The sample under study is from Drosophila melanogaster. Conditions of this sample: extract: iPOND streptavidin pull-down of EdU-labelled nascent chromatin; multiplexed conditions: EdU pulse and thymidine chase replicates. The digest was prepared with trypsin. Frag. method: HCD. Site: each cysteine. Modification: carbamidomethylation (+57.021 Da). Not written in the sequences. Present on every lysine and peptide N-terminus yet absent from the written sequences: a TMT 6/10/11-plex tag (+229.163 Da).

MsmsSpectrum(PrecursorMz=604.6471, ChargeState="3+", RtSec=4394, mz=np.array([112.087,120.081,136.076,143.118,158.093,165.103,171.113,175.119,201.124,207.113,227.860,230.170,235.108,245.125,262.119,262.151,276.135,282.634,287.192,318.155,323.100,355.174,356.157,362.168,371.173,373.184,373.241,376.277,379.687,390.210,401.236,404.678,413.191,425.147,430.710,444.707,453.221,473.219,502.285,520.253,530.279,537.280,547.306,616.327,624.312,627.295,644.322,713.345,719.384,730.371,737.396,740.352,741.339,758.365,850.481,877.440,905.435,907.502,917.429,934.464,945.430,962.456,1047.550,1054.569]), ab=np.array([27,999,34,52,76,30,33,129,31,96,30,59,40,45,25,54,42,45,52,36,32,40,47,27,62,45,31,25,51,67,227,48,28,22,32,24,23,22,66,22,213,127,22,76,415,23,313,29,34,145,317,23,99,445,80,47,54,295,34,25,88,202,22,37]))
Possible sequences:
  GNENNFGLLSFQSR: 0.99
Modified residues: only the fixed ones
Molecular formula: C76[13C]4H123N22[15N]O25
Mass error: +1.6 ppm
Intensity explained: 87%
Protein: GH05406p (mRpS30, Q9VXP3)
Residues: 307-320
Taxon: Drosophila melanogaster
Measured neutral mass: 1810.919 Da
Peak identities: y1 = 175.119 | y2 = 262.151 | y3 = 390.210 | y4 = 537.280 | y5 = 624.312 | y6 = 737.396 | y7 = 850.481 | y8 = 907.502 | y9 = 1054.569 | b1 = 287.192 | b2 = 401.236 | b3 = 530.279 | b4 = 644.322 | b5 = 758.365 | b6 = 905.435 | b7 = 962.456 | y1-17 = 158.093 | y2-17 = 245.125 | y3-17 = 373.184 | y4-17 = 520.253 | y6-18 = 719.384 | b4-17 = 627.295 | b5-18 = 740.352 | b5-17 = 741.339 | b7-17 = 945.430 | a2 = 373.241 | a3 = 502.285 | a4 = 616.327 | a5 = 730.371 | a6 = 877.440 | a7 = 934.464 | int GL-28 = 143.118 | int GL = 171.113 | int LS = 201.124 | int SF-28 = 207.113 | int SF = 235.108 | int NF = 262.119 | int FQ = 276.135 | imm R-17 = 112.087 | imm F = 120.081 | cleaved tag = 230.170